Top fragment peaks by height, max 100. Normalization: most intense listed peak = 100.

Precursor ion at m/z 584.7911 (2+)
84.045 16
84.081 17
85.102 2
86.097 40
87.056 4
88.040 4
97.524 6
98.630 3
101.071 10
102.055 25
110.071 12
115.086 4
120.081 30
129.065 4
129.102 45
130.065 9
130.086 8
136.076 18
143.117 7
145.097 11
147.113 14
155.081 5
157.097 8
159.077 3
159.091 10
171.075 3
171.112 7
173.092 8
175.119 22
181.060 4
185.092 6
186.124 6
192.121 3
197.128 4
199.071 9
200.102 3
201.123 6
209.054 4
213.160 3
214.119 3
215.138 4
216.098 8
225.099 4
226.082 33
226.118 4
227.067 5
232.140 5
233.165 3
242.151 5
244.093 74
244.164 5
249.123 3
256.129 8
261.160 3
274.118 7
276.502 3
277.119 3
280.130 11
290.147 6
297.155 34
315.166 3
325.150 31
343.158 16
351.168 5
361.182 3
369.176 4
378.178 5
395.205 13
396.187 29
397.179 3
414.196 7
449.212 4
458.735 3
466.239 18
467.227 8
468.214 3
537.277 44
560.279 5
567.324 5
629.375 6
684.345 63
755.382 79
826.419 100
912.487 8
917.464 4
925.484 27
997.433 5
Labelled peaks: y1 at 175.119 | y3 at 395.205 | y4 at 466.239 | y5 at 537.277 | y6 at 684.345 | y7 at 755.382 | y8 at 826.419 | y9 at 925.484 | b2 at 244.093 | b3 at 343.158 | b4 at 414.196 | y3-17 at 378.178 | y4-17 at 449.212 | b2-18 at 226.082 | b2-17 at 227.067 | b3-18 at 325.150 | b4-18 at 396.187 | b5-18 at 467.227 | a1 at 102.055 | a2 at 216.098 | a3 at 315.166 | AG-28 internal at 101.071 | AG internal at 129.065 | VA-28 internal at 143.117 | VA internal at 171.112 | NV-28 internal at 186.124 | AAG internal at 200.102 | NV internal at 214.119 | VAA internal at 242.151 | AAF internal at 290.147 | immonium E-18 at 84.045 | immonium N at 87.056 | immonium F at 120.081 | immonium Y at 136.076
Top candidate: ENVAAFAAGYR
Assignment confidence: confident, 99%
Molecular formula: C52H77N15O16 | Backbone bonds with an ion: 8 of 10 | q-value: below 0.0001 | Observed mass: 1167.568 Da

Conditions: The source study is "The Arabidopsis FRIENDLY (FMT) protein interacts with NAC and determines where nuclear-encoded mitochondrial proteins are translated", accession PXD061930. Derived from Arabidopsis thaliana. Experimental condition: material: seedlings; time: 8 days growth, 6 h biotin labelling; medium: liquid medium; extract: streptavidin-purified biotinylated proteins, on-bead trypsin digest. Protease for the digest: trypsin. Spectra from Q Exactive Plus.